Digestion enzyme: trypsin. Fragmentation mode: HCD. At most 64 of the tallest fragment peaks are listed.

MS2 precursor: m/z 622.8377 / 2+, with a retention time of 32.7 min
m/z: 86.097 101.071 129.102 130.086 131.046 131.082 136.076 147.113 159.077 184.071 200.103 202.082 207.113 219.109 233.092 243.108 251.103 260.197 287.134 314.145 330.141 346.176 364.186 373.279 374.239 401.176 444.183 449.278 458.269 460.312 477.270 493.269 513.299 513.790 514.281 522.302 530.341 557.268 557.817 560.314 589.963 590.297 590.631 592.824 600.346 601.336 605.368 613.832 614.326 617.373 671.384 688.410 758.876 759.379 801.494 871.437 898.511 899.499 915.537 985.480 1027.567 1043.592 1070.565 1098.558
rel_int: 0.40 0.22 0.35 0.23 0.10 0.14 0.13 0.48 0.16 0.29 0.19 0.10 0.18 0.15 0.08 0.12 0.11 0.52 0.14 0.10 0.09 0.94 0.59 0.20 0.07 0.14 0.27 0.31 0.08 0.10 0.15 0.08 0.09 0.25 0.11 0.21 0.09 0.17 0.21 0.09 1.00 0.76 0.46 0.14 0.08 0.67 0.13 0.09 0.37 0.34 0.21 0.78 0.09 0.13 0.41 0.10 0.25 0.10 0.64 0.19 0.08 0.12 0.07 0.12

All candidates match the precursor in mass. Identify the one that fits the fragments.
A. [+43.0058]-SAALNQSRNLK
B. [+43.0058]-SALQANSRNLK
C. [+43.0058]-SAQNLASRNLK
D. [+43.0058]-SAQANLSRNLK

C.

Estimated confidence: high, 99%
Fragment annotation: 86.10 is Imm-L/I | 101.07 is Imm-Q | 129.10 is y(1)-H2O | 130.09 is y(1)-NH3 | 131.05 is b(1) | 131.08 is int(AS-CO) | 147.11 is y(1) | 159.08 is int(AS) | 184.07 is b(2)-H2O | 200.10 is int(AQ) | 202.08 is b(2) | 243.11 is int(QN) | 260.20 is y(2) | 314.15 is int(AQN) | 330.14 is b(3) | 374.24 is y(3) | 444.18 is b(4) | 458.27 is y(8)^2 | 513.30 is y(9)-H2O^2 | 513.79 is y(9)-NH3^2 | 522.30 is y(9)^2 | 530.34 is y(4) | 557.27 is b(5) | 557.82 is y(10)^2 | 600.35 is y(5)-NH3 | 613.83 is prec-H2O^2 | 614.33 is prec-NH3^2 | 617.37 is y(5) | 671.38 is y(6)-NH3 | 688.41 is y(6) | 801.49 is y(7) | 871.44 is b(8) | 898.51 is y(8)-NH3 | 915.54 is y(8) | 985.48 is b(9) | 1043.59 is y(9) | 1070.57 is a(10) | 1098.56 is b(10)